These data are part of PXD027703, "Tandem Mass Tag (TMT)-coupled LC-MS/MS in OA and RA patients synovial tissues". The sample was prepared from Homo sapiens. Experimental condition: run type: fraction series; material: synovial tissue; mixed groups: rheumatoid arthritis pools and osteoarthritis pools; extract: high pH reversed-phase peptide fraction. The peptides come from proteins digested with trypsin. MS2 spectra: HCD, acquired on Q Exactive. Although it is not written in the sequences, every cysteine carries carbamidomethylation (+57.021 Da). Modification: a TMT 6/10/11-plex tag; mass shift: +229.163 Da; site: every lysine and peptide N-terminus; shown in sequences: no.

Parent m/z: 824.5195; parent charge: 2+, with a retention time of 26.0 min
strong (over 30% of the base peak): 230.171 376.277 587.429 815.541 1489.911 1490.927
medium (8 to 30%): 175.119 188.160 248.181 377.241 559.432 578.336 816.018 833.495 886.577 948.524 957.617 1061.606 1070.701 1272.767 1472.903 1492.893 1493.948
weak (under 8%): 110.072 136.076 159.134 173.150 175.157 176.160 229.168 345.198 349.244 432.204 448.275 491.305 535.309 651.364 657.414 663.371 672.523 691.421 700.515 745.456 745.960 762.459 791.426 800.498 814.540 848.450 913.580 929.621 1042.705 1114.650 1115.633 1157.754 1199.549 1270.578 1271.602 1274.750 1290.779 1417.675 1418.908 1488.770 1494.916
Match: KIDAAISDK [confident, 99%]
Modified residues: only the fixed ones
Formula: C65[13C]12H133N14[15N]3O21
Theoretical neutral mass: 1647.0176 Da
Mass error: +4.2 ppm
Cleavages seen: 8 of 8
Protein: Stromelysin-1 (MMP3, P08254)
Annotation:
m/z 376.277: y1
m/z 491.305: y2
m/z 578.336: y3
m/z 691.421: y4
m/z 762.459: y5
m/z 833.495: y6
m/z 948.524: y7
m/z 1061.606: y8
m/z 587.429: b1
m/z 700.515: b2
m/z 815.541: b3
m/z 886.577: b4
m/z 957.617: b5
m/z 1070.701: b6
m/z 1272.767: b8
m/z 559.432: a1
m/z 672.523: a2
m/z 929.621: a5
m/z 1042.705: a6
m/z 230.171: cleaved tag